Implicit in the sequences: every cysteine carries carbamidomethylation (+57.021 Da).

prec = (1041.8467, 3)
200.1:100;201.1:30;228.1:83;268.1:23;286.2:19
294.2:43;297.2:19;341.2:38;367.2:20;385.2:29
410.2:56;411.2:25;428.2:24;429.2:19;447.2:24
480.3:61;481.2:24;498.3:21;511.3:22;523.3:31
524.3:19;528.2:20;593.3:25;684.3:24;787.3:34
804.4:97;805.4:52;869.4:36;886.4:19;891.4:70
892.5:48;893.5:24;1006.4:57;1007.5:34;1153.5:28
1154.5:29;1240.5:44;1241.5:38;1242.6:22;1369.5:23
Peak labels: 294.2 -> y2+ | 480.3 -> y4+ | 593.3 -> y5+ | 297.2 -> y5++ | 804.4 -> y7+ | 891.4 -> y8+ | 1006.4 -> y9+ | 1153.5 -> y10+ | 1240.5 -> y11+ | 1369.5 -> y12+ | 228.1 -> b2+ | 341.2 -> b3+ | 428.2 -> b4+ | 787.3 -> b7+ | 886.4 -> b8+ | 410.2 -> b4-H2O+ | 523.3 -> b5-H2O+ | 1154.5 -> b11-NH3+ | 200.1 -> a2+ | 869.4 -> b8-NH3+ or b17-H2O++ | 481.2 -> y4+ M+1 | 805.4 -> y7+ M+1 | 892.5 -> y8+ M+1 | 1007.5 -> y9+ M+1 | 1241.5 -> y11+ M+1
First choice: NILSLMDVPSTVLADNAESFDSPNLGEFK, confident
Elemental formula: C137H215N33O48S; Calculated mass: 3122.5118 Da; Mass error: +2.1 ppm; Share of listed intensity explained: 76%; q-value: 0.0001; Measured neutral mass: 3122.518 Da

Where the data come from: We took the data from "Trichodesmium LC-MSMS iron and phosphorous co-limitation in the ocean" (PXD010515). Sampled organism(s): Trichodesmium erythraeum IMS101. Sample conditions: strain: IMS101. The proteins were cleaved with trypsin. Analysis was carried out on Orbitrap Fusion. Fragment tolerance: 0.5 m/z.